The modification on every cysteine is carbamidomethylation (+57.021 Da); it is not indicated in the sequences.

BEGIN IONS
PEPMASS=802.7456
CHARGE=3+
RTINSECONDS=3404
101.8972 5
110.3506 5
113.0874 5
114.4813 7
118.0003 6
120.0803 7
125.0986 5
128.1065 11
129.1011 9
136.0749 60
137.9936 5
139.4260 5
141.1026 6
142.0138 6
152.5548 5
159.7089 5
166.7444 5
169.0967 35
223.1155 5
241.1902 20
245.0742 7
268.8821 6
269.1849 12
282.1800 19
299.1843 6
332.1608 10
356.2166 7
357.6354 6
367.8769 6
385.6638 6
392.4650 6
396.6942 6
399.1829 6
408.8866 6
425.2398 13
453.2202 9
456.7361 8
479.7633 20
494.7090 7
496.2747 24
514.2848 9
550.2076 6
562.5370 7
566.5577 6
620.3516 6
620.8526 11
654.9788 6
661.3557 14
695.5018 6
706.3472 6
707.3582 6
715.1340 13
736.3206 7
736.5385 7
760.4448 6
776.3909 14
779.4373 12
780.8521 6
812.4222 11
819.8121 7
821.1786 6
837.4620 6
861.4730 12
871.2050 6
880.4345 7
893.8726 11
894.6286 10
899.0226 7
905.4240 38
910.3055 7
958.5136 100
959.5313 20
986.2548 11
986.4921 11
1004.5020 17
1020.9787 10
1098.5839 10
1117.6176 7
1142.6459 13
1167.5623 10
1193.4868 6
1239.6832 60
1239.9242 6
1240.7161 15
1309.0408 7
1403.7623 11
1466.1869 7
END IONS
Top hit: [Acetyl]-LLSSAFDEVYPALPSDVQTAIK [90%]
Modifications: acetylation on the N-terminus; Chemical formula: C110H172N24O36; Backbone bonds with an ion: 11 of 21; Protein match: Importin-5 (IPO5, O00410); Protein positions: 69-90; Neutral mass: 2405.215 Da
Annotated peaks: 861.47 (y8); 958.51 (y9); 479.76 (y9^2+); 1142.65 (y11); 1239.68 (y12); 620.35 (y12^2+); 269.18 (b2); 356.22 (b3); 514.28 (b5); 661.36 (b6); 776.39 (b7); 905.42 (b8); 1004.50 (b9); 1167.56 (b10); 129.10 (y1-18); 425.24 (b4-18); 496.27 (b5-18); 986.49 (b9-18); 128.11 (a1); 241.19 (a2); 141.10 (int(PA-28)); 169.10 (int(PA)); 282.18 (int(PAL)); 332.16 (int(YPA)); 120.08 (immonium F); 136.07 (immonium Y)

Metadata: The sample derives from Homo sapiens. Peptides were produced with trypsin as the protease. The fragmentation method was HCD.